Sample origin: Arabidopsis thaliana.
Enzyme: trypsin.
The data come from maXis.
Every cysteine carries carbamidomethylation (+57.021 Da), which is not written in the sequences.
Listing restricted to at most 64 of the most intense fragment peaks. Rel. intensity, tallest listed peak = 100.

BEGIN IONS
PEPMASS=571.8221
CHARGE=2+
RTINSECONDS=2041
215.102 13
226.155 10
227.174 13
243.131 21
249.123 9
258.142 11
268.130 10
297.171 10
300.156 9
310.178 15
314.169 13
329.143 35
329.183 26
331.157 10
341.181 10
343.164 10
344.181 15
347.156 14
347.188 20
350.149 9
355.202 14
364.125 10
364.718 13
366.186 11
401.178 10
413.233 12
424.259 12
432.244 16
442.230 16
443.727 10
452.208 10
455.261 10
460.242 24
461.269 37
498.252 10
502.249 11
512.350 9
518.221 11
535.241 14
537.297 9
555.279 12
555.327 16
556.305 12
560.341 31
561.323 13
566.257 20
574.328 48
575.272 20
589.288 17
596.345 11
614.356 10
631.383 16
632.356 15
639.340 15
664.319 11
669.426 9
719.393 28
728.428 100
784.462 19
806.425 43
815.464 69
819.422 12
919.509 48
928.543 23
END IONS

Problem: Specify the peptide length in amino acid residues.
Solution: It has 12 residues.

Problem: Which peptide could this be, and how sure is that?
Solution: DVISPAVGSGIK
Conf.: 99%

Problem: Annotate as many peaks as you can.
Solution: 728.428 -> y8, 815.464 -> y9, 461.269 -> y5, 560.341 -> y6, 928.543 -> y10, 631.383 -> y7, 310.178 -> b3-H2O, 215.102 -> b2, 364.718 -> y8(2+), 258.142 -> internal SGI, 614.356 -> y7-NH3

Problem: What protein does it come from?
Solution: Kinetochore-associated protein KNL-2 homolog (KNL2, F4KCE9), residues 281 to 292; number of other genes with the same peptide: 4.

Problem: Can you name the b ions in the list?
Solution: b2.